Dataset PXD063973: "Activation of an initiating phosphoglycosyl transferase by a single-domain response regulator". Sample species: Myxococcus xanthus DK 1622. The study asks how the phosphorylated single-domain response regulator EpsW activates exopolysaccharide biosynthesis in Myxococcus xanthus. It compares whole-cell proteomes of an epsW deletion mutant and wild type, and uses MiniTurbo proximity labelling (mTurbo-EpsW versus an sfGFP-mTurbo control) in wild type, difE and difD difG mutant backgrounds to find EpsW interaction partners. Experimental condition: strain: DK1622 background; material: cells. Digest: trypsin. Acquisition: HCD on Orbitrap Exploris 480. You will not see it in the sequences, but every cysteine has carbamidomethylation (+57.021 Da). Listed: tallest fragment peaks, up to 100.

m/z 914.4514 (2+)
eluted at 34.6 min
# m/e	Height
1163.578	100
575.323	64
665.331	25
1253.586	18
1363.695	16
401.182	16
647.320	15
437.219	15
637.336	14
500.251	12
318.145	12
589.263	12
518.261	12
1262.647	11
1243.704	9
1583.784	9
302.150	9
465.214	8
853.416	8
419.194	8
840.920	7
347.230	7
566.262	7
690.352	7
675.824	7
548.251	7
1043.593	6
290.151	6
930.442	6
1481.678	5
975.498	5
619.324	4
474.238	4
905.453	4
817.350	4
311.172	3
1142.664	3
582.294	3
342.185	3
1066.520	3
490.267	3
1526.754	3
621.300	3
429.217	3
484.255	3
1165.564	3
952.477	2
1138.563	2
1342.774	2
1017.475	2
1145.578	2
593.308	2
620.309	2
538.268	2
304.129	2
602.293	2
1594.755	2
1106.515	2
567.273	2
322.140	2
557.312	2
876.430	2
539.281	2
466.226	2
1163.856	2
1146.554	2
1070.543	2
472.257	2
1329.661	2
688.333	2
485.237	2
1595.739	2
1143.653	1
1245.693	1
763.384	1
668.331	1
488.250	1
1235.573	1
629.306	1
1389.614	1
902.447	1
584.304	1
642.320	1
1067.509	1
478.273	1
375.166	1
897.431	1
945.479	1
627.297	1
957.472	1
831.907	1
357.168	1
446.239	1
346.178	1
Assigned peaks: 1163.578 = y10; 575.323 = y5; 665.331 = b6; 1253.586 = b11; 1363.695 = y12; 647.320 = b6-18; 437.219 = a4; 637.336 = a6; 318.145 = int(PGY); 589.263 = int(PNVYD); 518.261 = int(PGYTV); 1262.647 = y11; 1583.784 = y14; 302.150 = b3; 465.214 = b4; 853.416 = y7; 419.194 = int(PGYT); 840.920 = y15^2+; 347.230 = y3; 566.262 = b5; 690.352 = y6; 548.251 = b5-18; 1481.678 = b13; 975.498 = b9; 474.238 = int(PNVY); 905.453 = p-18^2+; 311.172 = int(VPN); 582.294 = y10^2+; 342.185 = int(PMI); 1066.520 = y9; 1526.754 = y13; 429.217 = int(PMIS); 952.477 = y8; 1138.563 = b10; 1145.578 = y10-18; 538.268 = a5; 304.129 = int(GYT-18); 1594.755 = b14; 322.140 = int(GYT); 557.312 = y5-18; 876.430 = b8; 1146.554 = y10-17; 1235.573 = b11-18; 478.273 = y4; 831.907 = y15-18^2+
Best hit: FPGYTVPNVYDPMISK
Conf.: 0.99
Alternative assignments: nothing close
Mods: none | Calculated monoisotopic mass: 1826.8913 Da | Mass error: -1.7 ppm | Matched intensity: 77% | Backbone bonds with an ion: 14 of 15 | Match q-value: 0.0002 | Protein match: Propionyl-CoA carboxylase, alpha subunit (pccA, Q1DDA2) | Residues: 374-389 | Termini: one end was not made by the enzyme | Stretches of unproven order: S15-K16